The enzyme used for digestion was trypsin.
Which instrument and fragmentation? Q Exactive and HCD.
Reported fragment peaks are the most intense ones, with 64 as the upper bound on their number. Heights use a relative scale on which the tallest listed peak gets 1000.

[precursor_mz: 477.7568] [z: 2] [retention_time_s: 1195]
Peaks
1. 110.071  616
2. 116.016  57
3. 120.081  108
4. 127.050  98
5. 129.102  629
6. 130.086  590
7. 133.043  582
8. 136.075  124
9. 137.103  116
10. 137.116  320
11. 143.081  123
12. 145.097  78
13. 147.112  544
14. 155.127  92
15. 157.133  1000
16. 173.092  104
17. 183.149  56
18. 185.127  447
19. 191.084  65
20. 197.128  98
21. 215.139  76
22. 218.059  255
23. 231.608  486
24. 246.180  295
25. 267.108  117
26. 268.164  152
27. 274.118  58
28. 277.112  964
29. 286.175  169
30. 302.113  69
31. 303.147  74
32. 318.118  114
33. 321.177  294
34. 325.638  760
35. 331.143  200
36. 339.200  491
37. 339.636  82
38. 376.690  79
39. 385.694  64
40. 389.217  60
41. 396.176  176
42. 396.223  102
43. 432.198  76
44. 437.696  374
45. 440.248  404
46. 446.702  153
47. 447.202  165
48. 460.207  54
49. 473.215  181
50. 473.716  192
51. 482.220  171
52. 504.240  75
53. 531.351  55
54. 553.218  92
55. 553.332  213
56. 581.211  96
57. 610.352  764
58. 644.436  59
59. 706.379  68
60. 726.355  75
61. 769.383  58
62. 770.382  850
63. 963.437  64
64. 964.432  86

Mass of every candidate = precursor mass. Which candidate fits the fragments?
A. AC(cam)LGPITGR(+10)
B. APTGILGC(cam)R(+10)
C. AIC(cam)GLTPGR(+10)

The answer is C, AIC(cam)GLTPGR(+10).

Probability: 99%
Ions assigned: a2 at 157.133, b8 at 770.382, y6 at 610.352, immonium C(cam) at 133.043, y3 at 339.200, b2 at 185.127, y4 at 440.248, y5 at 553.332, int. IC(cam)G at 331.143, y5-H2O(2+) at 268.164, y7-H2O(2+) at 376.690, y7(2+) at 385.694